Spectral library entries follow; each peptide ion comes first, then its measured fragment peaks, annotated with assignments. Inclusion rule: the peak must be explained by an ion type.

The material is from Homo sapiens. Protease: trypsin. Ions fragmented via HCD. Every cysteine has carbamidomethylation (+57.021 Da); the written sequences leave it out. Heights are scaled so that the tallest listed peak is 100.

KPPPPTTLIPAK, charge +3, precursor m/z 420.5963
[
- 129.103;74 [y1-H2O]
- 130.087;32 [y1-NH3]
- 147.113;65 [y1]
- 201.124;14 [y2-NH3]
- 218.151;15 [y2]
- 226.155;28 [b2]
- 315.203;100 [y3]
- 323.209;21 [b3]
- 428.288;22 [y4]
- 460.284;13 [y9-H2O^2+]
- 508.812;14 [y10-H2O^2+]
- 557.342;7 [b11^2+]
- 642.424;10 [y6]
- 719.409;8 [b7]
- 814.481;8 [b8-H2O]
]
How sure: very strong, 99%